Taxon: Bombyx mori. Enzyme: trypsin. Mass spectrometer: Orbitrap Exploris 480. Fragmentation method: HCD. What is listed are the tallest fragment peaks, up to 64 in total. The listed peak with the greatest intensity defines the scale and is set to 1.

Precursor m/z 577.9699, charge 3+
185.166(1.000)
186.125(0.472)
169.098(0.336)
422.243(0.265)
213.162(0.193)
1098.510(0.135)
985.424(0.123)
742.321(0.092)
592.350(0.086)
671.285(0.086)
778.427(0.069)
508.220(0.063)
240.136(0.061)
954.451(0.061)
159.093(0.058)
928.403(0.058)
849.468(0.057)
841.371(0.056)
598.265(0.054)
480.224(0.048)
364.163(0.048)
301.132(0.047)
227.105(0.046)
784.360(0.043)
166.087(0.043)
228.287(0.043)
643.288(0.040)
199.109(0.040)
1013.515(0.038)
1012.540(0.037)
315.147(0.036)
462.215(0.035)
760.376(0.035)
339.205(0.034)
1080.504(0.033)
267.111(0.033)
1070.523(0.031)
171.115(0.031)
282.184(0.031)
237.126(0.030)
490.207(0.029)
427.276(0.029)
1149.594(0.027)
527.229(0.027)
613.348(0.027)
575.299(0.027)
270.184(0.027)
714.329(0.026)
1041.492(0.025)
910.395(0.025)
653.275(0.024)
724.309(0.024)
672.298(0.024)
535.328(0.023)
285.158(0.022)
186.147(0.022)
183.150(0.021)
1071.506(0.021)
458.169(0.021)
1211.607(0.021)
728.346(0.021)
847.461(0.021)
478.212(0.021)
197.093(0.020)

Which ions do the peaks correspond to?
159.093 -> imm(W) | 166.087 -> y1+ | 171.115 -> internal-IG | 185.166 -> a2+ | 199.109 -> internal-PE-CO | 213.162 -> b2+ | 227.105 -> internal-PE | 237.126 -> y2+ | 267.111 -> internal-EH | 270.184 -> b3+ | 301.132 -> internal-HY | 315.147 -> internal-AWG | 339.205 -> b4-H2O+ | 364.163 -> internal-PEH | 422.243 -> y3+ | 478.212 -> internal-YAWG | 527.229 -> internal-PEHY | 535.328 -> y4+ | 575.299 -> y9++ | 592.350 -> y5+ | 598.265 -> internal-PEHYA | 760.376 -> y13++ | 778.427 -> y6+ | 849.468 -> y7+ | 1012.540 -> y8+ | 1149.594 -> y9+

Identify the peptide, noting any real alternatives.
VIGSPEHYAWGIK(cam)AF
Probability correct: 0.90